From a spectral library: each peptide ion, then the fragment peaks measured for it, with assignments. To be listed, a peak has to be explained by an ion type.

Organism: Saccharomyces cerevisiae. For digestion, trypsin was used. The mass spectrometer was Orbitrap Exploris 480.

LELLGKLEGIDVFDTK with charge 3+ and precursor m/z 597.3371
{102.056, 15%} imm. E
{120.081, 48%} imm. F
{129.102, 40%} y1-H2O
{147.113, 13%} y1
{186.124, 38%} internal-GK
{199.180, 20%} internal-LL-CO
{215.139, 100%} a2
{227.175, 11%} internal-LL
{243.135, 96%} b2
{248.160, 42%} y2
{299.209, 12%} internal-LGK
{356.217, 16%} b3
{363.187, 18%} y3
{412.293, 18%} internal-LLGK
{510.258, 23%} y4
{609.327, 19%} y5
{661.355, 25%} y12^2
{717.890, 13%} y13^2
{724.359, 24%} y6
{774.435, 19%} y14^2
{876.452, 20%} y8-H2O
{894.449, 44%} y8
{953.562, 16%} b9
{1023.500, 38%} y9
{1136.585, 41%} y10
Confidence: 99%